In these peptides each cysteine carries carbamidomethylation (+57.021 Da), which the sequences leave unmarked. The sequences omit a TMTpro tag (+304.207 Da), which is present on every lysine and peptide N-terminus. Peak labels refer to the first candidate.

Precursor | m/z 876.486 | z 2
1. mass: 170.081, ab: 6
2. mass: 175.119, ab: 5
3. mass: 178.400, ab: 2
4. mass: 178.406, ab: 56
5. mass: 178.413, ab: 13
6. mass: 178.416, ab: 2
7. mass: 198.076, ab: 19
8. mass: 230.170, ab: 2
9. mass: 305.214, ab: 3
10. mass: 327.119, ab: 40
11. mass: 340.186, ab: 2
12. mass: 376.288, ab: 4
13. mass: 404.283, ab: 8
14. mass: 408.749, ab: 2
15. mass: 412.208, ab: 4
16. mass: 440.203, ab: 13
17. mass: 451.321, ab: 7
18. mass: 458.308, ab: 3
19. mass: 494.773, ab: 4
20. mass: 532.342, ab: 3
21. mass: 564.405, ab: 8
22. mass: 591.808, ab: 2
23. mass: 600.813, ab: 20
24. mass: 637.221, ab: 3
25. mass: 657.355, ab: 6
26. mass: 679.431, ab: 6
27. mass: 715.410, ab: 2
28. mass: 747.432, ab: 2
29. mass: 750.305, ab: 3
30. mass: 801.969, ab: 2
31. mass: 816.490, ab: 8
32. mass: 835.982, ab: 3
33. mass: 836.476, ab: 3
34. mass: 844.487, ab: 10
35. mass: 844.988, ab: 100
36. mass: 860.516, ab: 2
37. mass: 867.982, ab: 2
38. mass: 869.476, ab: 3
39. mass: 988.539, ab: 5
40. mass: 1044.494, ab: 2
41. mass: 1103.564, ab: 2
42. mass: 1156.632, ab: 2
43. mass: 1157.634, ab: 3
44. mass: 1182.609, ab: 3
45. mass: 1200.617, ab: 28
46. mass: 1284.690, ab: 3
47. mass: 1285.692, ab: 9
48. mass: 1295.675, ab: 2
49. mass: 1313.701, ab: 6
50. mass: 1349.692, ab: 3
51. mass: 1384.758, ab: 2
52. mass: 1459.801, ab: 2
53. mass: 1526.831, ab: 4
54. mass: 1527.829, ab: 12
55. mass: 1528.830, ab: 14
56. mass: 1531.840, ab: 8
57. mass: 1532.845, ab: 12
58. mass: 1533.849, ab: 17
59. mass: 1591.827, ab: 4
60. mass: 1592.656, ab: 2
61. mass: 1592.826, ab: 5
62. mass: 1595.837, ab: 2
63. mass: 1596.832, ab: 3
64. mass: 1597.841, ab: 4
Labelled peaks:
y1 +R 175.119
y4 +AVL 458.308
b1 +V 404.283
b2 +Q 532.342
b4 +SQ 747.432
b5 +L 860.516
y11-CH4SO 1156.632
y12-CH4SO 1284.690
a1 376.288
precursor-CH4SO(2+) 844.487
whole tag 305.214
y11-CH4SO isotope 1157.634
Match: VQSQLSM[+15.9949]AEAVLR
Posterior probability: 90%
Other candidates: -
Modifications: oxidation on M7; Formula: C68[13C]7H131N19[15N]2O24S; Monoisotopic mass: 1750.9572 Da; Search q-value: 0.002; Precursor neutral mass: 1750.957 Da; Stretches of unproven order: S3-Q4, S6-E9, A10-L12

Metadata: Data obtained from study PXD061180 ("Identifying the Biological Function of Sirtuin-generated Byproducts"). Sample: Homo sapiens. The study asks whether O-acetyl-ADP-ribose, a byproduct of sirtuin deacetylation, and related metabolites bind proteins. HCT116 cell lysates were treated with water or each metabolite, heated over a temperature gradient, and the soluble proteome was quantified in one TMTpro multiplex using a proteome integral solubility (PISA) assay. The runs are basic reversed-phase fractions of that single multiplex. Conditions of this sample: strain: HCT116; material: cell lysate; extract: soluble fraction after 48-58 °C heat gradient; multiplexed treatments: water control, O-acetyl-ADP-ribose, ADP-ribose, nicotinamide, NAD, AMP (1 mM each). For digestion, trypsin was used. The peptide ions were fragmented by HCD; the mass spectrometer was Orbitrap Fusion Lumos.